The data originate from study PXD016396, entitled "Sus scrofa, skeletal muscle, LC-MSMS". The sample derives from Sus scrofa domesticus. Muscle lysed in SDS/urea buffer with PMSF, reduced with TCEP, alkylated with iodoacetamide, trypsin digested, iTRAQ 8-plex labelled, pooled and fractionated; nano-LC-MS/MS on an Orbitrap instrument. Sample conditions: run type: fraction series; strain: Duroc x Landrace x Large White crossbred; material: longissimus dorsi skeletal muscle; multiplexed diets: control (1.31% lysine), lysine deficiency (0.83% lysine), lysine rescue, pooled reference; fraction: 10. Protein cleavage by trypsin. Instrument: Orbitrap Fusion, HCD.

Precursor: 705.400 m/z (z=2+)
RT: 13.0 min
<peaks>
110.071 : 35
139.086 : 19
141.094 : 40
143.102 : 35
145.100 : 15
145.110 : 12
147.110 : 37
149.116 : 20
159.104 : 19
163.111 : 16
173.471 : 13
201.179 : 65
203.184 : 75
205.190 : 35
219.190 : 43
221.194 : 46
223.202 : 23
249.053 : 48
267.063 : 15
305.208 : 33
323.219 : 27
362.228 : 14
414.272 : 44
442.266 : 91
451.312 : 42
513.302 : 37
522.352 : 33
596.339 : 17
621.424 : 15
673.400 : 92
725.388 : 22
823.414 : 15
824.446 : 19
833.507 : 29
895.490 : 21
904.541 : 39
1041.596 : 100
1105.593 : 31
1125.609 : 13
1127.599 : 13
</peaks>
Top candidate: [+304.2054]-HAM[+15.9949]EVAK[+304.2054]
Match probability: 0.99
Next best: nothing close
Monoisotopic mass: 1408.7958 Da
Intensity explained: 33%
Measured neutral mass: 1408.785 Da
Order not fixed by the main ion series: M3-V5
Peaks accounted for: precursor-CH4SO²⁺ at 673.400, b1 at 442.266, a1 at 414.272, y1 at 451.312, b2 at 513.302, H immonium at 110.071, y2 at 522.352, cleaved tag at 305.208, b5-CH4SO at 824.446, b3-CH4SO at 596.339